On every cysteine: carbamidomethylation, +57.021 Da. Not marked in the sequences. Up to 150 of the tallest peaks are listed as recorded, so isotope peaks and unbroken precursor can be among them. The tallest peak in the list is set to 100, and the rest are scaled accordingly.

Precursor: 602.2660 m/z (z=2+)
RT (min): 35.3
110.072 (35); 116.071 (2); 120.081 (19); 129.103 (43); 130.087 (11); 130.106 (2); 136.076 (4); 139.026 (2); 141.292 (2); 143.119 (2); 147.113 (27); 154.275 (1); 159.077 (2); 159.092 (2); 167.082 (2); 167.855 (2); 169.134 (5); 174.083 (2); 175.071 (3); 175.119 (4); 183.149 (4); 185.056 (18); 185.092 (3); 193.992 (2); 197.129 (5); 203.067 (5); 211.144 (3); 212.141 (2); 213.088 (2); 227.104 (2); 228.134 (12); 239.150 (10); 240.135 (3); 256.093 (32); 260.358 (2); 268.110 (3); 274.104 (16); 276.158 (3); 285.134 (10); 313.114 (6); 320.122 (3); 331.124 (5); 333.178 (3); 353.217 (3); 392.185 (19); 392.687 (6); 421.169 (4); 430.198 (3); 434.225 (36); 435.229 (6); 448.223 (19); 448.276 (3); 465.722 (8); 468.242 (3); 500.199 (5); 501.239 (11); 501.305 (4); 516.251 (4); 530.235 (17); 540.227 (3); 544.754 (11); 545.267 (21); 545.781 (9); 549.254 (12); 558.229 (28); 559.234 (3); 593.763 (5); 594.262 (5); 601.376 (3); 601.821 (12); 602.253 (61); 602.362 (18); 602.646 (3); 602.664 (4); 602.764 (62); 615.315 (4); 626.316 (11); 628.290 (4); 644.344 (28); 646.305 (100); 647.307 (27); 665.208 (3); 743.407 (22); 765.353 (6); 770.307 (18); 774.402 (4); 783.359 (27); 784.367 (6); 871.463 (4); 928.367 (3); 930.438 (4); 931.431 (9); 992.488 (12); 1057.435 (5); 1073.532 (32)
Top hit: DSAFHPDTGEK [very strong, 99%]
Modified residues: none | Intensity explained: 57% | Cleavages seen: 10 of 10 | Observed mass: 1202.517 Da | Residues the ladder does not order: none
Annotated peaks:
147.113,y1
276.158,y2
333.178,y3
434.225,y4
549.254,y5
646.305,y6
783.359,y7
392.185,y7++
930.438,y8
465.722,y8++
501.239,y9++
544.754,y10++
203.067,b2
274.104,b3
421.169,b4
558.229,b5
770.307,b7
928.367,b9
1057.435,b10
129.103,y1-H2O
130.087,y1-NH3
628.290,y6-H2O
765.353,y7-H2O
185.056,b2-H2O
256.093,b3-H2O
540.227,b5-H2O
175.071,a2
530.235,a5
593.763,prec-NH3++
159.077,int. SA
185.092,int. PD-CO
213.088,int. PD
285.134,int. FH
500.199,int. PDTGE
110.072,H immonium
120.081,F immonium
130.106,y1-H2O 13C
392.687,y7++ 13C
435.229,y4 13C
559.234,b5 13C
594.262,prec-NH3++ 13C
647.307,y6 13C
784.367,y7 13C

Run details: The sample analysed here came from Homo sapiens. Acquired with HCD fragmentation.